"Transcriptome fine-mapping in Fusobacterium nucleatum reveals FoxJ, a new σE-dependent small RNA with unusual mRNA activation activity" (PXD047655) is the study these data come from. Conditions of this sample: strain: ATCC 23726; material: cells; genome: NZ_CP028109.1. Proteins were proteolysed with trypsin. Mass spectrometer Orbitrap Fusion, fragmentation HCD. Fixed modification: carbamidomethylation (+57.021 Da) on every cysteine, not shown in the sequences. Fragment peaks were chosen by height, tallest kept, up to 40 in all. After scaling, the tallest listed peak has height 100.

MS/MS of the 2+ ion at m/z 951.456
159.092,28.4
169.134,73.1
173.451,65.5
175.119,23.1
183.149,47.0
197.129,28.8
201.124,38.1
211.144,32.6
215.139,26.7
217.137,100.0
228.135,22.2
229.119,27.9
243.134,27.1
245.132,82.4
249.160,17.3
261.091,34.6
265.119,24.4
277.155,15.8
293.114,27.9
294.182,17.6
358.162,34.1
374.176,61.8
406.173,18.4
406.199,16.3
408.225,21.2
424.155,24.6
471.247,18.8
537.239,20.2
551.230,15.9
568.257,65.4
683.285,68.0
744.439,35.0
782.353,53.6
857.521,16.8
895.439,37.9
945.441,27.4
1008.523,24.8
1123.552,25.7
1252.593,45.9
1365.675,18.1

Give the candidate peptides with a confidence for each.
* LMEYIEDLLVDCNFK: confident, 99%

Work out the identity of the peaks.
201.124 [int DL-CO]; 215.139 [int IE-CO]; 217.137 [a2]; 229.119 [int DL]; 243.134 [int IE]; 245.132 [b2]; 261.091 [int ME]; 265.119 [int EY-CO]; 277.155 [y2-NH3]; 293.114 [int EY]; 294.182 [y2]; 358.162 [int IED]; 374.176 [b3]; 406.199 [int EYI]; 408.225 [y3]; 424.155 [int MEY]; 471.247 [int IEDL]; 537.239 [b4]; 551.230 [y4-NH3]; 568.257 [y4]; 683.285 [y5]; 782.353 [y6]; 895.439 [y7]; 1008.523 [y8]; 1123.552 [y9]; 1252.593 [y10]; 1365.675 [y11]

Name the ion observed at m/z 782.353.
m/z 782.353 is identified as y6, representing the last 6 residues (VDCNFK), charge 1+.

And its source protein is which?
Glycosyltransferase, group 2 family protein (HMPREF0397_0557, D5RBH2), residues 46 to 60.

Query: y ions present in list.
y2, y3, y4, y5, y6, y7, y8, y9, y10 and y11.

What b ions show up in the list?
b2, b3 and b4.